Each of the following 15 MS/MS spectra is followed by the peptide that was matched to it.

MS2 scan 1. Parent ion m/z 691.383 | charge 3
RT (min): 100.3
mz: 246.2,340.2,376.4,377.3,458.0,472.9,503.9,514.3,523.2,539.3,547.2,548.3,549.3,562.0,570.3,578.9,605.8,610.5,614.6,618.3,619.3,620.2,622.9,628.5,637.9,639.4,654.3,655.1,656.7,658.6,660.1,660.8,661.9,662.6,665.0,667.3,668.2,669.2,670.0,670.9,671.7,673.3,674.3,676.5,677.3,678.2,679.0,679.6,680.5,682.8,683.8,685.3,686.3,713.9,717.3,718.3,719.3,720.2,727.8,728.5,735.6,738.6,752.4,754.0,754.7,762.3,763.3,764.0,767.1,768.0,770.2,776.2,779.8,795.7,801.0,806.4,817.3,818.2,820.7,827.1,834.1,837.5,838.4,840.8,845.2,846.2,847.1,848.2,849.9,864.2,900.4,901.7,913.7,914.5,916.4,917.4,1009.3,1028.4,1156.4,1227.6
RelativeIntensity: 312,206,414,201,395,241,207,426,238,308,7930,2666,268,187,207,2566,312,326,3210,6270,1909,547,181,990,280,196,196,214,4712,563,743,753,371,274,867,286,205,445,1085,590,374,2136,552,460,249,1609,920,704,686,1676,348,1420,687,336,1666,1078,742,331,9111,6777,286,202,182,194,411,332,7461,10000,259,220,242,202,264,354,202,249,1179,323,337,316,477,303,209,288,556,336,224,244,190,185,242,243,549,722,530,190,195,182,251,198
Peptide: (tmt)-AASTLGSPLEAQVAPGFAR (99%)
Modifications: a TMT 6/10/11-plex tag on the N-terminus; Intensity explained: 51%; Cleavages seen: 10 of 18; Source protein: Brain-enriched guanylate kinase-associated protein (Begain, Q68EF6); Order taken from the database: A1-L5, G6-S7, P15-F17, A18-R19
Peak labels:
  727.8 b13^2+
  547.2 y5
  763.3 b14^2+
  618.3 y6
  614.6 b11^2+
  548.3 y5 M+1
  578.9 b10^2+
  673.3 b5
  619.3 y6 M+1
  717.3 y7
  678.2 b12^2+
  685.3 prec-H2O^3+
  817.3 b7
  628.5 y12^2+
  914.5 b8
  674.3 b5 M+1
  916.4 y9
  818.2 b7 M+1
  246.2 y2
  523.2 y10^2+
  1227.6 b11
  917.4 y9 M+1

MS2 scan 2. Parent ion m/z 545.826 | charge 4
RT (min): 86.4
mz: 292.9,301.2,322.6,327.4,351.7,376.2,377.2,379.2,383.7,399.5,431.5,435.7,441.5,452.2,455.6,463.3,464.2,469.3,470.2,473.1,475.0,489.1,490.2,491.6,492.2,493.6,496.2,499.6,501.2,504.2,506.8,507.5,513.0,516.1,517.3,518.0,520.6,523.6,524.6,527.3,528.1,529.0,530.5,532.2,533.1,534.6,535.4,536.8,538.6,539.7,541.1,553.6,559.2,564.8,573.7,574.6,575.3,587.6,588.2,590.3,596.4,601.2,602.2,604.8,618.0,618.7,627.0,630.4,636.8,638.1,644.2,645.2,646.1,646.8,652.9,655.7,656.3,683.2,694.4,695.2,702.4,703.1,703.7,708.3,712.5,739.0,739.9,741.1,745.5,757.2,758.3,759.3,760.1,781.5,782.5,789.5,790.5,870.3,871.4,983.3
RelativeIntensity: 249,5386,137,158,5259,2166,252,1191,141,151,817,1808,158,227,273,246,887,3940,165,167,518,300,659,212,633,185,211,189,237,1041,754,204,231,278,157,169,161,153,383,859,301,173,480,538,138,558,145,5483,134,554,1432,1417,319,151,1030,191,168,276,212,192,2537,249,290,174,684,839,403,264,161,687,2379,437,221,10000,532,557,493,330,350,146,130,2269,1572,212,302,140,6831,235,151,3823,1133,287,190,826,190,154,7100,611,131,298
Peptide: (tmt)-WEVLIGSTHILTPQK(tmt) (99%)
Modifications: a TMT 6/10/11-plex tag on the N-terminus and a TMT 6/10/11-plex tag on K15; Intensity explained: 57%; Cleavages seen: 8 of 14; Source protein: Syntaxin-binding protein 1 (Stxbp1, O08599); Order taken from the database: W1-V3, S7-L11
Peak labels:
  646.8 y10-H2O^2+
  790.5 b12^2+
  739.9 b11^2+
  301.2 y3^2+
  351.7 y4^2+
  757.2 b4
  644.2 b3
  376.2 y1
  435.7 b5^2+
  703.7 y11-NH3^2+ or y11-H2O^2+
  379.2 b4^2+
  758.3 b4 M+1
  504.2 y2
  464.2 b6^2+
  781.5 b12-H2O^2+
  870.3 b5
  645.2 b3 M+1
  712.5 y11^2+
  377.2 y1 M+1
  601.2 y3
  871.4 b5 M+1

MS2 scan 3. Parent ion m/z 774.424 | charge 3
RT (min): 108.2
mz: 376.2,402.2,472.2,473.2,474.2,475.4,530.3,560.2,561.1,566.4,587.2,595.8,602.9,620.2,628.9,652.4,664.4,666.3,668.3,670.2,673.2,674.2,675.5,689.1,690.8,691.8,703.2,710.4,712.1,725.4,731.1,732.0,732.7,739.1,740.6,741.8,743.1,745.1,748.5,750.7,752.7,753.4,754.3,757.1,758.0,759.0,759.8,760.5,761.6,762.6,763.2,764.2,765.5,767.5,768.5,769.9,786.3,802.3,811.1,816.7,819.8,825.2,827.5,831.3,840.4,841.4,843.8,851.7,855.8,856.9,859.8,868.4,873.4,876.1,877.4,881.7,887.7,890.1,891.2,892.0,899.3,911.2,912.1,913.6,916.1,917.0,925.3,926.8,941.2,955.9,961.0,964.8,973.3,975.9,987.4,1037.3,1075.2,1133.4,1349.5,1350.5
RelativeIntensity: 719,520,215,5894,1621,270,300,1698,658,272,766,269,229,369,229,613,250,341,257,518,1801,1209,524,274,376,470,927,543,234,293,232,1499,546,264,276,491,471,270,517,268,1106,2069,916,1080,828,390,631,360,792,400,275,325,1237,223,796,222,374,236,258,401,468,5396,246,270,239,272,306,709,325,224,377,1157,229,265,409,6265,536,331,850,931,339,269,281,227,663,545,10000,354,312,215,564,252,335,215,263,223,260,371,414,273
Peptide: (tmt)-VDFADIGWSEWIISPK(tmt) (90%)
Modifications: a TMT 6/10/11-plex tag on the N-terminus and a TMT 6/10/11-plex tag on K16; Intensity explained: 46%; Cleavages seen: 6 of 15; Source protein: Bone morphogenetic protein 3 (Bmp3, Q8BHE5); Order taken from the database: V1-W8, S9-E10, W11-I12
Peak labels:
  925.3 b14^2+
  881.7 b13^2+
  473.2 y2
  825.2 b12^2+
  673.2 y4
  560.2 y3
  474.2 y2 M+1
  376.2 y1
  561.1 y3 M+1
  1349.5 b10
  1133.4 b8
  1350.5 b10 M+1

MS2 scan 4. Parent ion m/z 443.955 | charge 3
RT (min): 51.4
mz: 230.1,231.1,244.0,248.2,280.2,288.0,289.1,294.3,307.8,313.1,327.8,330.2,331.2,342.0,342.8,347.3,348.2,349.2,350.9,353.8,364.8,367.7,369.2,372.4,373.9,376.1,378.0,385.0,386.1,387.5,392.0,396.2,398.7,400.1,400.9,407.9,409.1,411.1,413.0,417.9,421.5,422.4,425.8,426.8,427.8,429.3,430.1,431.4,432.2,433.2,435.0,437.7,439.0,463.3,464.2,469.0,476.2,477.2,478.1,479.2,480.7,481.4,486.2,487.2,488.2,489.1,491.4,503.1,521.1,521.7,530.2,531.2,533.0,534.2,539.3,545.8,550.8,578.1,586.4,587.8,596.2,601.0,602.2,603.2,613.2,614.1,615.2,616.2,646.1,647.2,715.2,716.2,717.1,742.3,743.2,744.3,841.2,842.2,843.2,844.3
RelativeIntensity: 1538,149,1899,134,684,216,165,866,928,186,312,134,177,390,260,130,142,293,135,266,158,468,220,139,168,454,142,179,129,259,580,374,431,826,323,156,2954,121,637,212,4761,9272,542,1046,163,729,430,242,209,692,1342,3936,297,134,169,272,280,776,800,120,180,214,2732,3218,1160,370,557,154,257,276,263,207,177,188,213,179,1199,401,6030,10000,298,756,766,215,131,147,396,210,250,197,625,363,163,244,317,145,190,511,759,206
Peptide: (tmt)-QQELLLK(tmt) (90%)
Modifications: a TMT 6/10/11-plex tag on the N-terminus and a TMT 6/10/11-plex tag on K7; Intensity explained: 14%; Cleavages seen: 3 of 6; Source protein: GRB10-interacting GYF protein 1 (Gigyf1, Q99MR1); Order taken from the database: E3-L5, L6-K7
Peak labels:
  421.5 b5^2+
  487.2 y6^2+
  486.2 b2

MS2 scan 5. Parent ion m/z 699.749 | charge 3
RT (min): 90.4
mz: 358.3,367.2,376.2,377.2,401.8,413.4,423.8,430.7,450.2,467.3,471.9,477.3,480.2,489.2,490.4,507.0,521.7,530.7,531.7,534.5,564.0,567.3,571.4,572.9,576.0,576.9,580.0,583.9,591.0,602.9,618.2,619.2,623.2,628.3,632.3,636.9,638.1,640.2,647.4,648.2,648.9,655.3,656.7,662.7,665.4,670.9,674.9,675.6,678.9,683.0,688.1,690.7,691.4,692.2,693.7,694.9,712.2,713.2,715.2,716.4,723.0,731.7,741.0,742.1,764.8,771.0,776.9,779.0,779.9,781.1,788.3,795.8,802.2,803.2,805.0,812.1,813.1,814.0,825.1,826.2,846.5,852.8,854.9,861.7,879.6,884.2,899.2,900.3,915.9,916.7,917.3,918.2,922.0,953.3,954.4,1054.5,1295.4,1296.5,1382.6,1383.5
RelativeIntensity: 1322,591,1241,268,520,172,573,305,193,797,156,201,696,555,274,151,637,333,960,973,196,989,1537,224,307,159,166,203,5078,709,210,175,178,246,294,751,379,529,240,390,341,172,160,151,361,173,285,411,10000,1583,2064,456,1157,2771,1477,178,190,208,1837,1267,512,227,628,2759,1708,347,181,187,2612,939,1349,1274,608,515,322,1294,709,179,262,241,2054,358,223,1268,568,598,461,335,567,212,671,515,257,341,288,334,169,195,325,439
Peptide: (tmt)-LLQQLQNLDSPELK(tmt) (99%)
Modifications: a TMT 6/10/11-plex tag on the N-terminus and a TMT 6/10/11-plex tag on K14; Intensity explained: 26%; Cleavages seen: 7 of 13; Source protein: Tuberin (Tsc2, Q61037); Order taken from the database: L1-Q4, D9-S10, P11-L13
Peak labels:
  591.0 b8^2+
  692.2 b10^2+
  715.2 y4
  683.0 b10-H2O^2+
  693.7 y10^2+
  358.3 y1-H2O or y4^2+
  861.7 b13^2+
  376.2 y1
  567.3 b3-NH3
  534.5 b7^2+
  636.9 y9^2+
  377.2 y1 M+1
  572.9 y8^2+

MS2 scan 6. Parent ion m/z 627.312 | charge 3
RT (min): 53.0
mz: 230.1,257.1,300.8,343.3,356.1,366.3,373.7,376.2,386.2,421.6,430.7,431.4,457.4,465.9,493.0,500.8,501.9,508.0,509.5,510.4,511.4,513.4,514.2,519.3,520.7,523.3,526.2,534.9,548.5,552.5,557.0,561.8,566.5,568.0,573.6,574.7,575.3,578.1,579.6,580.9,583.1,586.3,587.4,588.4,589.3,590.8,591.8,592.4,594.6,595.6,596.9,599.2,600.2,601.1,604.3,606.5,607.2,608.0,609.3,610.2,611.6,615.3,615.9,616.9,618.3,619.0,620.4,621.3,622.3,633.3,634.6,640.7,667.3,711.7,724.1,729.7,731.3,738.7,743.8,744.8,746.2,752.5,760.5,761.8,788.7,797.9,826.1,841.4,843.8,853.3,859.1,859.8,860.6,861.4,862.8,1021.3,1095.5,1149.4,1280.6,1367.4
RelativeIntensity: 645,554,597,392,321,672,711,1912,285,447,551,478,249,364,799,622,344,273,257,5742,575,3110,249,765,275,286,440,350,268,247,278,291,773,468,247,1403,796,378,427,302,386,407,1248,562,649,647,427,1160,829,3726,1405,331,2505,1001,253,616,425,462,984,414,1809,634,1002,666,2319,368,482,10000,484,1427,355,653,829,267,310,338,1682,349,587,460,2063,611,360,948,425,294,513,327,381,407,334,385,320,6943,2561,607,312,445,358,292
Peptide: (tmt)-MASNLDC(cam)QMSHK(tmt) (99%)
Modifications: a TMT 6/10/11-plex tag on the N-terminus, carbamidomethylation on C7 and a TMT 6/10/11-plex tag on K12; Intensity explained: 44%; Cleavages seen: 10 of 11; Order taken from the database: A2-S3
Peak labels:
  621.3 prec-H2O^3+
  861.4 b6
  510.4 y6^2+
  513.4 y2
  600.2 y3
  746.2 b5
  376.2 y1
  731.3 y4
  633.3 b4
  601.1 y3 M+1
  519.3 b3
  1021.3 b7
  1149.4 b8
  760.5 y11^2+
  1280.6 b9
  841.4 y5-H2O
  1367.4 b10

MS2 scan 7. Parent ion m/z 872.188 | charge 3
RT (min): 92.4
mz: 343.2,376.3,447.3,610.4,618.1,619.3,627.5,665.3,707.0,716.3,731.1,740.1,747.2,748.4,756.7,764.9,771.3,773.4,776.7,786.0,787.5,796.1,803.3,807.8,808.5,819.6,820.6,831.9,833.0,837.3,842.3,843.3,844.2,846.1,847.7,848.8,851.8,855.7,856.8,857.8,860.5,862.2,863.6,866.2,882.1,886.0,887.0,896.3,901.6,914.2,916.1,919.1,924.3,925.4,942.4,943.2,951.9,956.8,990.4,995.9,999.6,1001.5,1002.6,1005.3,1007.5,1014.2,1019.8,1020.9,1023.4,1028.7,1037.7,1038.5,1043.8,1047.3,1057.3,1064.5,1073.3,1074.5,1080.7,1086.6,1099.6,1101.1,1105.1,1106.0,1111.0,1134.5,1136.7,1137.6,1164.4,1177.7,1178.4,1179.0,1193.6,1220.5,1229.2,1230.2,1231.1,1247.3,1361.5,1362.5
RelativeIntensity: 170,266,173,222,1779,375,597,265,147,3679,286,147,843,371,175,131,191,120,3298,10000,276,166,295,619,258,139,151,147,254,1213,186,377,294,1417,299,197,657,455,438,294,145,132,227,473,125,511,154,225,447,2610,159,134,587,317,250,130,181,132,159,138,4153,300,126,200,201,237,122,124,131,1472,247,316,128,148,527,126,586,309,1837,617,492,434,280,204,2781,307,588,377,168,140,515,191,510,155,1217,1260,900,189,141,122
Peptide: (tmt)-LC(cam)DLLGVPRPQLVPK(tmt)PIPGS (99%)
Modifications: a TMT 6/10/11-plex tag on the N-terminus, carbamidomethylation on C2 and a TMT 6/10/11-plex tag on K15; Intensity explained: 32%; Cleavages seen: 5 of 19; Source protein: Tubulin-specific chaperone D (Tbcd, Q8BYA0); Order taken from the database: L1-D3, L5-V7, P8-V13, P14-I17, P18-S20
Peak labels:
  786.0 b17^3+
  999.6 y17^2+
  618.1 b3
  846.1 b13^2+
  807.8 y13^2+
  924.3 y7
  619.3 b3 M+1
  925.4 y7 M+1
  942.4 y16^2+

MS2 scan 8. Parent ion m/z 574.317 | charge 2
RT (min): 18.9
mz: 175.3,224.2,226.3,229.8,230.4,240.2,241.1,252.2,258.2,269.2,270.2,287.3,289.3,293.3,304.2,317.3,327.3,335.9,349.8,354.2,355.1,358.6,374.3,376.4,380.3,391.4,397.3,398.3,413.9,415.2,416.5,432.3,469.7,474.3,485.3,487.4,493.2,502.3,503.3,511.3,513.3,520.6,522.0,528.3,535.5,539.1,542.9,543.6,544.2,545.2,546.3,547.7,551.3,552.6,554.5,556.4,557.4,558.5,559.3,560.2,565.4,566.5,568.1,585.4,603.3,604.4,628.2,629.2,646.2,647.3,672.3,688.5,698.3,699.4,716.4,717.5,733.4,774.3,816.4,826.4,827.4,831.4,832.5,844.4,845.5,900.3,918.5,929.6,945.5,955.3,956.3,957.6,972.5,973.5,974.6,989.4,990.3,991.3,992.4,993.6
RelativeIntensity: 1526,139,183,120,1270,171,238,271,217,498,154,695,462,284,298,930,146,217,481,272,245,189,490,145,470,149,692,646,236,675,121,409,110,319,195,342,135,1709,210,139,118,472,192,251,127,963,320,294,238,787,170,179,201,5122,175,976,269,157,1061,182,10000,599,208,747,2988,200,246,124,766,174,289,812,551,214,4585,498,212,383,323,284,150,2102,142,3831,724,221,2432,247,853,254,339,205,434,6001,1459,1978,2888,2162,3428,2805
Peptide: (tmt)-SGQTLQER (99%)
Modifications: a TMT 6/10/11-plex tag on the N-terminus; Intensity explained: 52%; Cleavages seen: 7 of 7; Source protein: Fatty acyl-CoA reductase 2 (Far2, Q7TNT2); Order taken from the database: none
Peak labels:
  565.4 prec-H2O^2+
  973.5 b7
  716.4 b5
  844.4 b6
  603.3 b4
  831.4 y7
  502.3 b3
  175.3 y1
  974.6 b7 M+1
  317.3 b1
  945.5 a7
  545.2 y4
  646.2 y5
  585.4 b4-H2O
  845.5 b6 M+1
  415.2 y3-NH3
  698.3 b5-H2O
  717.5 b5 M+1
  374.3 b2
  289.3 a1
  432.3 y3
  774.3 y6
  474.3 a3
  304.2 y2
  826.4 b6-H2O
  528.3 y4-NH3
  503.3 b3 M+1
  604.4 b4 M+1
  647.3 y5 M+1
  546.3 y4 M+1
  832.5 y7 M+1

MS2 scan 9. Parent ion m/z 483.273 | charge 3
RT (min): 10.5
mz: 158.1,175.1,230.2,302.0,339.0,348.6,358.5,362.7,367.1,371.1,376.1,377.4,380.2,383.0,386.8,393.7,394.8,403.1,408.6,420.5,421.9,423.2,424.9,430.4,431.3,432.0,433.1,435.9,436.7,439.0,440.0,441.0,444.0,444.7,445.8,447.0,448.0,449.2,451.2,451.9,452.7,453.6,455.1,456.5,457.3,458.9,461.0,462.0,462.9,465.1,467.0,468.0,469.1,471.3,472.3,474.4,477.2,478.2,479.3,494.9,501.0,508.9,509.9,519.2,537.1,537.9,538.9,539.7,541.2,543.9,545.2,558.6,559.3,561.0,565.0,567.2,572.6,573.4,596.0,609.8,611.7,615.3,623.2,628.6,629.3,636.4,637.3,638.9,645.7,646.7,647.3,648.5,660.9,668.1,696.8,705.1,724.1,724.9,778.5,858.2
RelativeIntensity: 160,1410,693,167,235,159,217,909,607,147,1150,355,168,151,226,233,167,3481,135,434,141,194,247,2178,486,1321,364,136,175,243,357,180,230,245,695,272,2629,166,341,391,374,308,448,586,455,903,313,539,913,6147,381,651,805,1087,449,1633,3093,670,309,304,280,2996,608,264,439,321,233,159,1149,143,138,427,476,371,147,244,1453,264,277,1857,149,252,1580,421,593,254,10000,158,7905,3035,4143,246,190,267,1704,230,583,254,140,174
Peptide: (tmt)-HK(tmt)YEGAER (95%)
Modifications: a TMT 6/10/11-plex tag on the N-terminus and a TMT 6/10/11-plex tag on K2; Intensity explained: 27%; Cleavages seen: 4 of 7; Order taken from the database: K2-E4, G5-A6
Peak labels:
  637.3 b7^2+
  477.2 prec-H2O^3+
  508.9 b4^2+
  572.6 b6^2+
  175.1 y1
  432.0 y4
  541.2 y7^2+
  362.7 y6^2+ or b2^2+
  367.1 b1
  433.1 y4 M+1

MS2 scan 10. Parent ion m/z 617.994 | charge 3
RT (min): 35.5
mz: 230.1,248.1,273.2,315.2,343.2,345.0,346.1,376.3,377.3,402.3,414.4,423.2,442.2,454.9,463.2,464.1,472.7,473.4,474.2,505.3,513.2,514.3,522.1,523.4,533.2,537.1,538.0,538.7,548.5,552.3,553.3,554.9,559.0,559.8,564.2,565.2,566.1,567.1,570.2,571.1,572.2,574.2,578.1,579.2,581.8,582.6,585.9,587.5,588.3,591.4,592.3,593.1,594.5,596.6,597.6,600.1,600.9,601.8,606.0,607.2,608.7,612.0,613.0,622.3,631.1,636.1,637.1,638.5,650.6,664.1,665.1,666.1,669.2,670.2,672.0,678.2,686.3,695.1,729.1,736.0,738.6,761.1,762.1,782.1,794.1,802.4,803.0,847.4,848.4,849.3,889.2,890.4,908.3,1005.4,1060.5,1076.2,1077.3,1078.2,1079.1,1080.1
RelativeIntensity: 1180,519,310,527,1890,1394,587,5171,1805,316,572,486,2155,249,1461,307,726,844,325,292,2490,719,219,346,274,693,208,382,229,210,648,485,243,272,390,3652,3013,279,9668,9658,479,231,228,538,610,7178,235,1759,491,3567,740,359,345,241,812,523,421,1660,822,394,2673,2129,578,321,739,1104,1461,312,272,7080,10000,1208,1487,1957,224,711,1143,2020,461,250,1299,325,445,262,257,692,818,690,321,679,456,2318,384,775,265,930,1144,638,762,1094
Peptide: (tmt)-AHEFMVTESQSK(tmt) (98%)
Modifications: a TMT 6/10/11-plex tag on the N-terminus and a TMT 6/10/11-plex tag on K12; Intensity explained: 22%; Cleavages seen: 4 of 11; Order taken from the database: A1-F4, M5-S9
Peak labels:
  570.2 y8^2+
  376.3 y1
  591.4 y3
  612.0 prec-H2O^3+
  695.1 b10^2+
  377.3 y1 M+1
  463.2 y2
  686.3 b10-H2O^2+ or a4
  592.3 y3 M+1
  273.2 a1
  464.1 y2 M+1

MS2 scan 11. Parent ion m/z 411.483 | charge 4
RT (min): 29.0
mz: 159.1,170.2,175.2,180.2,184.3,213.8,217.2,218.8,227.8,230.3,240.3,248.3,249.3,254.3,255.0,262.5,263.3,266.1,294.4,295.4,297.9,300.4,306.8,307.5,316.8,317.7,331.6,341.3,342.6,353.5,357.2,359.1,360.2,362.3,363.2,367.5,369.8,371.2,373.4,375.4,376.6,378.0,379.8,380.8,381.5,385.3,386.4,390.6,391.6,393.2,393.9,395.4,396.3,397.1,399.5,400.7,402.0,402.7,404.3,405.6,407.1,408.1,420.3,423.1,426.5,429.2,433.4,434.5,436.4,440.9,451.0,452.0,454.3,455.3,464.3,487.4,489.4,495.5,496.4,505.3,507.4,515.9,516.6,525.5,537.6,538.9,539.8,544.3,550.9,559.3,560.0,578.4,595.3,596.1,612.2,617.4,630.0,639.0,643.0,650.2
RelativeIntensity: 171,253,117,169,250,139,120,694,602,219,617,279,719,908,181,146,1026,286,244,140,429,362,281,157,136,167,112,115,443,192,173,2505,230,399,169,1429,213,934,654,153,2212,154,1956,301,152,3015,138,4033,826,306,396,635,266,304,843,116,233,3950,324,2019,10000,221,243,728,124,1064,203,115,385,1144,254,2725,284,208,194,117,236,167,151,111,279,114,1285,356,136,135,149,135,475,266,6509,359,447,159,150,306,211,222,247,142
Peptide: (tmt)-HSASEWK(tmt)PSR (99%)
Modifications: a TMT 6/10/11-plex tag on the N-terminus and a TMT 6/10/11-plex tag on K7; Intensity explained: 38%; Cleavages seen: 5 of 9; Source protein: Family with sequence similarity 124, member A (Fam124a, D3Z5V4); Order taken from the database: H1-S2, W6-K7, P8-R10
Peak labels:
  407.1 prec-H2O^4+
  560.0 y7^2+
  452.0 y5^2+
  359.1 y3
  516.6 y6^2+
  429.2 b7^3+
  263.3 b3^2+
  371.2 b5^2+
  454.3 b2
  360.2 y3 M+1

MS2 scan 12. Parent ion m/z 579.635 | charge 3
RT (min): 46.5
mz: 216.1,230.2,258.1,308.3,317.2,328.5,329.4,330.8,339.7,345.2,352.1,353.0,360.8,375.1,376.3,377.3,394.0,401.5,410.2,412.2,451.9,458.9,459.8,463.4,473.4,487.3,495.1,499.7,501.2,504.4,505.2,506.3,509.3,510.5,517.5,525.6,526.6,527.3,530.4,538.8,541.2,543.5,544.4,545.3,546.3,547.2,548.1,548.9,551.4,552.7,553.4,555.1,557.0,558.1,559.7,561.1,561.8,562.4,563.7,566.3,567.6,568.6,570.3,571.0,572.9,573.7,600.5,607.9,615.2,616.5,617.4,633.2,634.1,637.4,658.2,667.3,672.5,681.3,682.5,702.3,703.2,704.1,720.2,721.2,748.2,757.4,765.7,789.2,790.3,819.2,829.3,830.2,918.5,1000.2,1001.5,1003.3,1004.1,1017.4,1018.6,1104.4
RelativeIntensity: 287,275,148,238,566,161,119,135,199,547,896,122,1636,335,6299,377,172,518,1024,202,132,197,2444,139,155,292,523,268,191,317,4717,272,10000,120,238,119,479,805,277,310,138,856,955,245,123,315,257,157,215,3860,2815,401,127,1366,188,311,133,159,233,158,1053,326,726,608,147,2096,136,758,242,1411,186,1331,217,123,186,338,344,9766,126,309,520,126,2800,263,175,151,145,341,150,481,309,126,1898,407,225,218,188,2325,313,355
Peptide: (tmt)-GVDC(cam)QEVSQEK(tmt) (99%)
Modifications: a TMT 6/10/11-plex tag on the N-terminus, carbamidomethylation on C4 and a TMT 6/10/11-plex tag on K11; Intensity explained: 67%; Cleavages seen: 7 of 10; Source protein: Transcriptional regulator ATRX (Atrx, Q61687); Order taken from the database: G1-C4
Peak labels:
  509.3 b7^2+
  681.3 b10^2+
  376.3 y1
  505.2 y2
  552.7 b8^2+
  720.2 y4
  459.8 b6^2+
  1017.4 b7
  573.7 prec-H2O^3+
  918.5 b6
  360.8 y4^2+
  616.5 b9^2+ or y3-NH3
  633.2 y3
  410.2 y5^2+
  377.3 y1 M+1
  1104.4 b8
  789.2 b5
  1018.6 b7 M+1
  538.8 y7^2+
  702.3 y4-H2O
  487.3 y2-H2O
  506.3 y2 M+1
  721.2 y4 M+1
  634.1 y3 M+1
  790.3 b5 M+1

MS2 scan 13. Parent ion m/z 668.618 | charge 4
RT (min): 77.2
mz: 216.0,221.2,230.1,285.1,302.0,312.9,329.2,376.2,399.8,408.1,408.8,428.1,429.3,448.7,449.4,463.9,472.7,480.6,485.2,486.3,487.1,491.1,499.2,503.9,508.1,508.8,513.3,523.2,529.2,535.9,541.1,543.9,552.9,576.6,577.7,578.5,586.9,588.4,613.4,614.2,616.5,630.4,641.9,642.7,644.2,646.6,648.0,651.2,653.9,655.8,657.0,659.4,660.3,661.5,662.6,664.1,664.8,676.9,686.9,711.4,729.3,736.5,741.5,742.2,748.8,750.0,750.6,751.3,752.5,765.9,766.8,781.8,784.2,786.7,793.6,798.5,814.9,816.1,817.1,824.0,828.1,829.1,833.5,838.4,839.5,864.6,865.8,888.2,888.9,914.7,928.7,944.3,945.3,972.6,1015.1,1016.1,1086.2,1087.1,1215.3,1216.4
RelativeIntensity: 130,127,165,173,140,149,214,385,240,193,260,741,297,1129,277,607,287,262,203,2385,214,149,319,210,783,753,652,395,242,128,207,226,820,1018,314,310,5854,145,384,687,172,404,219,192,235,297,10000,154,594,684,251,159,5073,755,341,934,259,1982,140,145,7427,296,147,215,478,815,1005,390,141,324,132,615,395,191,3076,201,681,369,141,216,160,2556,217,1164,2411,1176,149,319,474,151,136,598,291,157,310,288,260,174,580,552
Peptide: (tmt)-VVWDSQAAEHFFEYK(tmt)K(tmt) (99%)
Modifications: a TMT 6/10/11-plex tag on the N-terminus, a TMT 6/10/11-plex tag on K15 and a TMT 6/10/11-plex tag on K16; Intensity explained: 48%; Cleavages seen: 12 of 15; Source protein: Chitinase domain-containing protein 1 (Chid1, Q922Q9); Order taken from the database: S5-Q6, E9-H10, Y14-K15
Peak labels:
  729.3 b4
  586.9 y5^2+
  660.3 y6^2+
  793.6 y8^2+
  829.1 y9^2+
  676.9 b10^2+
  864.6 y10^2+
  448.7 y3^2+
  576.6 y10^3+
  750.6 b11^2+
  664.1 prec-H2O^4+
  552.9 y9^3+
  428.1 b2
  614.2 b3
  944.3 b6
  376.2 y1
  429.3 b2 M+1
  945.3 b6 M+1
  824.0 b12^2+
  329.2 b1

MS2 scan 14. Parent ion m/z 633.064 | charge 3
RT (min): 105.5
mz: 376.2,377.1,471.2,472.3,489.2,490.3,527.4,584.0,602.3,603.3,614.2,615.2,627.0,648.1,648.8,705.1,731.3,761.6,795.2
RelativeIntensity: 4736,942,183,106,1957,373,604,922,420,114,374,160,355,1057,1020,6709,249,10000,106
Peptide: (tmt)-GDLVPSGVVLELLK(tmt) (90%)
Modifications: a TMT 6/10/11-plex tag on the N-terminus and a TMT 6/10/11-plex tag on K14; Intensity explained: 95%; Cleavages seen: 6 of 13; Source protein: Adenylate kinase isoenzyme 5 (Ak5, Q920P5); Order taken from the database: G1-V4, P5-V9
Peak labels:
  761.6 b13^2+
  705.1 b12^2+
  376.2 y1
  489.2 y2
  648.1 b11^2+
  377.1 y1 M+1
  584.0 b10^2+
  527.4 b9^2+
  602.3 y3
  614.2 b4
  490.3 y2 M+1
  627.0 prec-H2O^3+
  731.3 y4
  615.2 b4 M+1
  603.3 y3 M+1

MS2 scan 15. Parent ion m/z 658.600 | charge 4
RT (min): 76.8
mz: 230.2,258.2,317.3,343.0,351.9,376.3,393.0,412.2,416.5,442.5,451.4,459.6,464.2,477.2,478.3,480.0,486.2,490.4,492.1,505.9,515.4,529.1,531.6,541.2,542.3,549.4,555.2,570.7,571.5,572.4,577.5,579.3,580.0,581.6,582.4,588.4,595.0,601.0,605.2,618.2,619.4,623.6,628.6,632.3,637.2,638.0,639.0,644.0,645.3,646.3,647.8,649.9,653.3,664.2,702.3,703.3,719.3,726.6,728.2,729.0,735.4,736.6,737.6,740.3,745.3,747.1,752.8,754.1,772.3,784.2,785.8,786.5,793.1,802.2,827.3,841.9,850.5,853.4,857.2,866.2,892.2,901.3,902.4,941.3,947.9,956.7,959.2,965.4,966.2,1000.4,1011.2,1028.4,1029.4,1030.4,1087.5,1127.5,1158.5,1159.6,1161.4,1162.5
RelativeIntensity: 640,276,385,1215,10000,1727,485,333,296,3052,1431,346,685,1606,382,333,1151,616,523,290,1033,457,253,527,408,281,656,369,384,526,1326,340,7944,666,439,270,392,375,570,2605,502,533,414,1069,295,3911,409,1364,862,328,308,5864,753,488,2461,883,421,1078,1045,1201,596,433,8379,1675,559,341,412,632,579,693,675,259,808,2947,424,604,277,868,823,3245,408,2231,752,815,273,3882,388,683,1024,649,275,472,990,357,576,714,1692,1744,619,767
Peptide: (tmt)-ETSAPSVQEPTLTETEPQTK(tmt) (99%)
Modifications: a TMT 6/10/11-plex tag on the N-terminus and a TMT 6/10/11-plex tag on K20; Intensity explained: 38%; Cleavages seen: 10 of 19; Source protein: Microtubule-associated protein 2 (Map2, P20357); Order taken from the database: E1-A4, P5-V7, P10-L12, E14-E16
Peak labels:
  351.9 y4^2+
  737.6 y11^2+
  866.2 y13^2+
  802.2 y12^2+ or b6
  618.2 b4
  702.3 y4
  901.3 b7 or b15^2+
  376.3 y1
  1158.5 b9
  477.2 y2
  726.6 b12-H2O^2+
  1029.4 b8
  703.3 y4 M+1
  793.1 y12-H2O^2+
  1162.5 y8
  785.8 b13^2+
  605.2 y3
  478.3 y2 M+1
  1030.4 b8 M+1

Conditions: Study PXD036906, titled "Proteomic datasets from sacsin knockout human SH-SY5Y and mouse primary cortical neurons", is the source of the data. Sample origin: Mus musculus. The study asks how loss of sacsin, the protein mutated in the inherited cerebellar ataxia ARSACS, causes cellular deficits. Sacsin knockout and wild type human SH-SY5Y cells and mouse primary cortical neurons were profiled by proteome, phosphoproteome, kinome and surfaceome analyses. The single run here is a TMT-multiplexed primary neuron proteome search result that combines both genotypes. The digestion used trypsin. How were the ions fragmented? By CID. Expect fragment mass errors of up to 0.5 m/z.